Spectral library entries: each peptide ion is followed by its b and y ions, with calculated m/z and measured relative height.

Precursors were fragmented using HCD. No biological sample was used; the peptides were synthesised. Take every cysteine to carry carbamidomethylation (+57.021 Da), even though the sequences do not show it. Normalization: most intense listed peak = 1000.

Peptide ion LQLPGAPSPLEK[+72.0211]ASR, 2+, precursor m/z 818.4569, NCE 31
175.119 [179](y1)  242.150 [1000](b2)  262.151 [73](y2)  333.188 [50](y3)  355.234 [197](b3)  436.745 [29](y7(2+))
452.287 [16](b4)  480.261 [66](y8(2+))  528.788 [99](y9(2+))  533.304 [69](y4)  564.306 [66](y10(2+))  580.345 [41](b6)
592.817 [10](y11(2+))  641.344 [363](y12(2+))  662.347 [36](y5)  697.886 [124](y13(2+))  775.431 [61](y6)  872.484 [192](y7)
959.516 [53](y8)  974.567 [4](b10)  1056.568 [737](y9)  1127.605 [44](y10)  1184.627 [54](y11)  1281.680 [732](y12)
1394.764 [75](y13)

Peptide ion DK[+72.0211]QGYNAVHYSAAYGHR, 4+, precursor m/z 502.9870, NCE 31
175.119 [1000](y1)  185.103 [197](y3(2+))  266.635 [159](y4(2+))  302.154 [31](y5(2+))  312.178 [69](y2)  337.672 [28](y6(2+))
354.502 [68](y9(3+))  369.199 [426](y3)  389.672 [12](b6(2+))  411.204 [51](y11(3+))  425.190 [52](b7(2+))  449.218 [4](y12(3+))
462.720 [7](y8(2+))  501.230 [71](b4)  531.249 [260](y9(2+))  532.263 [398](y4)  543.254 [43](b9(2+))  565.266 [76](y15(3+))
580.783 [73](y10(2+))  603.300 [116](y5)  616.302 [183](y11(2+))  673.323 [202](y12(2+))  674.337 [117](y6)  754.855 [34](y13(2+))
761.369 [196](y7)  778.337 [138](b6)  924.432 [170](y8)  1061.491 [89](y9)  1160.560 [16](y10)

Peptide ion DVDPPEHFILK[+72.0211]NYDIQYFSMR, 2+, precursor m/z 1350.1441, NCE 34
175.119 [454](y1)  703.323 [294](y5)  944.466 [551](y7)  1185.583 [1000](y18(2+))  1222.556 [195](y9)  1336.599 [497](y10)
1536.715 [250](y11)  1649.799 [321](y12)  1762.883 [328](y13)  1909.952 [210](y14)

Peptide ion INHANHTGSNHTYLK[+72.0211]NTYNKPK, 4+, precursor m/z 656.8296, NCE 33
147.113 [226](y1)  244.166 [1000](y2)  344.170 [337](b6(2+))  649.367 [436](y5)  750.414 [376](y6)  799.728 [495](y20(3+))
864.457 [493](y7)

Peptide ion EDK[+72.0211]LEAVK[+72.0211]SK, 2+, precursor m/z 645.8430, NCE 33
147.113 [638](y1)  234.145 [274](y2)  245.077 [103](b2)  434.261 [491](y3)  445.193 [388](b3)  533.329 [261](y4)
604.366 [396](y5)  733.409 [1000](y6)  846.493 [515](y7)  1046.609 [83](y8)

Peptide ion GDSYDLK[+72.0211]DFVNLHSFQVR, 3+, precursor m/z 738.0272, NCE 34
173.056 [174](b2)  175.119 [368](y1)  260.088 [228](b3)  274.187 [76](y2)  387.206 [143](y6(2+))  402.246 [99](y3)
500.770 [61](y8(2+))  538.178 [44](b5)  549.314 [155](y4)  550.304 [142](y9(2+))  623.838 [197](y10(2+))  636.346 [684](y5)
681.352 [358](y11(2+))  773.405 [1000](y6)  781.410 [416](y12(2+))  837.952 [177](y13(2+))  886.489 [322](y7)  895.465 [147](y14(2+))
1000.532 [833](y8)  1099.601 [356](y9)  1246.669 [234](y10)  1361.696 [399](y11)

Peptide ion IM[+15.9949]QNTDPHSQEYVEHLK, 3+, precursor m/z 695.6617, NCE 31
147.113 [286](y1)  260.197 [70](y2)  261.127 [262](b2)  313.187 [19](y5(2+))  389.185 [82](b3)  397.256 [122](y3)
503.228 [81](b4)  523.269 [13](y8(2+))  526.298 [82](y4)  566.785 [6](y9(2+))  625.367 [54](y5)  635.315 [151](y10(2+))
683.841 [1000](y11(2+))  719.303 [174](b6)  741.355 [19](y12(2+))  780.343 [5](b13(2+))  788.430 [30](y6)  791.878 [46](y13(2+))
848.900 [109](y14(2+))  912.929 [135](y15(2+))  913.394 [5](b15(2+))  917.473 [75](y7)  953.415 [22](b8)  986.447 [167](y16(2+))
1045.531 [117](y8)  1132.563 [178](y9)  1168.505 [3](b10)  1269.622 [24](y10)  1366.675 [104](y11)  1481.702 [3](y12)
1582.750 [8](y13)  1696.792 [5](y14)